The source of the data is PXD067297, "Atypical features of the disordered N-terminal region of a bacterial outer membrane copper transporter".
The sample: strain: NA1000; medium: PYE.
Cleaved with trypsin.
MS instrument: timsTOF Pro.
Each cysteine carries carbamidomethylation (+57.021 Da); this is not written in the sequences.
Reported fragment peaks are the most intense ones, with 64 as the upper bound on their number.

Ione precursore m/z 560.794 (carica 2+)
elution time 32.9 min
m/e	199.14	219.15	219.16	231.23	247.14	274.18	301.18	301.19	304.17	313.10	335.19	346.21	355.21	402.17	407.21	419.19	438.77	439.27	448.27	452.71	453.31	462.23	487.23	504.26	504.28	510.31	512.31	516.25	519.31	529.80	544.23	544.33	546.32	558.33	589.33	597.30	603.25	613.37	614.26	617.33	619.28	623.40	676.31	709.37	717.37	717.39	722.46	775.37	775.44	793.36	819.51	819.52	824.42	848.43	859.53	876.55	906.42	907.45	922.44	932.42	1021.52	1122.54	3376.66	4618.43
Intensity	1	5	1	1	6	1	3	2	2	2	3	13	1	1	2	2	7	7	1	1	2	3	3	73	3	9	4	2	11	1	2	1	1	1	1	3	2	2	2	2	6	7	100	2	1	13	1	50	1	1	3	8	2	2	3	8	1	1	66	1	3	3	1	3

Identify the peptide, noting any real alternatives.
VVFVGDPMTR
Confidence: 0.99

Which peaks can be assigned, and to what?
199.14: b2
219.15: int. VF-CO
247.14: int. VF
304.17: int. FVG
346.21: b3
407.21: y3
419.19: int. FVGD
452.71: y8-H2O²⁺
487.23: y4-NH3
504.26: y4
589.33: a6
617.33: b6
619.28: y5
676.31: y6
775.37: y7
922.44: y8
1021.52: y9

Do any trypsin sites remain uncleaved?
Count: 0.